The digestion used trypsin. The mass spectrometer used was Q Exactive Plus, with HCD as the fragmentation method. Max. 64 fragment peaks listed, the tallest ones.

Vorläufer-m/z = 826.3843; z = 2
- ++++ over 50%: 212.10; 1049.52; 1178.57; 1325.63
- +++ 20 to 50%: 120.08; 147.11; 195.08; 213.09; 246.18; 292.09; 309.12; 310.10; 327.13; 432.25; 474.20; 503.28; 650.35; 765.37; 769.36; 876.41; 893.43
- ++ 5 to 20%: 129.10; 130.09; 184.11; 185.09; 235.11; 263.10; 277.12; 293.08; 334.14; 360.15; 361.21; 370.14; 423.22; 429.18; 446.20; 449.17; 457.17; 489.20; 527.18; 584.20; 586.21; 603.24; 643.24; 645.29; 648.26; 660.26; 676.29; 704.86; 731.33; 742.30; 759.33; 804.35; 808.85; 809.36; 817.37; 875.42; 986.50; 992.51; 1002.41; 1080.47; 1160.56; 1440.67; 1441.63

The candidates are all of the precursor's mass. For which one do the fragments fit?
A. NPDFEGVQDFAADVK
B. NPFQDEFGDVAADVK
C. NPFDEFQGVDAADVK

The answer is NPDFEGVQDFAADVK, option A. Matched b and y ions: 21 for A, 8 for B and 12 for C.

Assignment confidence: high, 99%
Annotated peaks: 147.11 -> y(1), 246.18 -> y(2), 361.21 -> y(3), 432.25 -> y(4), 503.28 -> y(5), 650.35 -> y(6), 765.37 -> y(7), 893.43 -> y(8), 992.51 -> y(9), 1049.52 -> y(10), 1178.57 -> y(11), 1325.63 -> y(12), 1440.67 -> y(13), 769.36 -> y(14)++, 212.10 -> b(2), 327.13 -> b(3), 474.20 -> b(4), 603.24 -> b(5), 660.26 -> b(6), 759.33 -> b(7), 1002.41 -> b(9), 129.10 -> y(1)-H2O, 130.09 -> y(1)-NH3, 875.42 -> y(8)-H2O, 876.41 -> y(8)-NH3, 1160.56 -> y(11)-H2O, 195.08 -> b(2)-NH3, 309.12 -> b(3)-H2O, 310.10 -> b(3)-NH3, 457.17 -> b(4)-NH3, 586.21 -> b(5)-NH3, 643.24 -> b(6)-NH3, 742.30 -> b(7)-NH3, 184.11 -> a(2), 446.20 -> a(4), 731.33 -> a(7), 817.37 -> parent-H2O++, 185.09 -> internal PD-CO, 213.09 -> internal PD, 235.11 -> internal DF-CO, 263.10 -> internal DF, 277.12 -> internal FE, 334.14 -> internal FEG, 360.15 -> internal PDF, 449.17 -> internal DFEG, 489.20 -> internal PDFE, 645.29 -> internal PDFEGV, 120.08 -> F immonium